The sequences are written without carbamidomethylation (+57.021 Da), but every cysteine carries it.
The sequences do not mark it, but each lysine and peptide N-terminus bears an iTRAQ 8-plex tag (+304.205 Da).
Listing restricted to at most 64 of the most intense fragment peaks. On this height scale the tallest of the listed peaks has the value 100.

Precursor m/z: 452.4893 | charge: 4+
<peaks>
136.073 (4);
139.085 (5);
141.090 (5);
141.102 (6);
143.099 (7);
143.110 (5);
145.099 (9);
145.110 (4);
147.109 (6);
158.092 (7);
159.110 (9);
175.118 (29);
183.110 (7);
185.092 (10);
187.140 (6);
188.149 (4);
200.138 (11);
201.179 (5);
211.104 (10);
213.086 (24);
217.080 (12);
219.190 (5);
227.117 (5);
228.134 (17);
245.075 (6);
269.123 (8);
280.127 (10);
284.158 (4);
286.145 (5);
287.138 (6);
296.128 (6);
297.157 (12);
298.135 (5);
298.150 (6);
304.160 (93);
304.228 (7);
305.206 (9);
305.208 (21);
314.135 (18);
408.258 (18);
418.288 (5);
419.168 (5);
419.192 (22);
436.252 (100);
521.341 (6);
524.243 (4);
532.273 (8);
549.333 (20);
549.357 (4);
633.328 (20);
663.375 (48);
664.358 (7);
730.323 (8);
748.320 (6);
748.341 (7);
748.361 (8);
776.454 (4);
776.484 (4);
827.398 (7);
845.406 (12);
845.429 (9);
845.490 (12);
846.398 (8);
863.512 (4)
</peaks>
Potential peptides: {"MINLSVPDTIDER": "near certain"}
Theoretical neutral mass: 1805.9500 Da | Error: -12.1 ppm | Residues whose order the peaks leave open: none
Assignments: 436.252: b1 | 304.160: y2 | 663.375: b3 | 175.118: y1 | 213.086: internal PD | 419.192: y3 | 549.333: b2 | 633.328: y5 | 408.258: a1 | 314.135: internal PDT | 228.134: internal IN | 845.490: b5-H2O | 217.080: internal DT | 845.406: y7 | 200.138: internal IN-CO | 185.092: internal PD-CO | 532.273: y4 | 730.323: y6-H2O | 158.092: y1-NH3 | 748.341: y6 | 827.398: y7-H2O | 521.341: a2 | 287.138: y2-NH3 | 245.075: internal DE | 776.454: b4 | 863.512: b5 | 284.158: internal SVP

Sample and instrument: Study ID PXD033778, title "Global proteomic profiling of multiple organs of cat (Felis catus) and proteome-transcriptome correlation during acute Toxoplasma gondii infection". The sample was obtained from Felis catus. The sample: time: 7 days post-infection. The protease used was trypsin. Measurements were performed with TripleTOF 5600 as the instrument.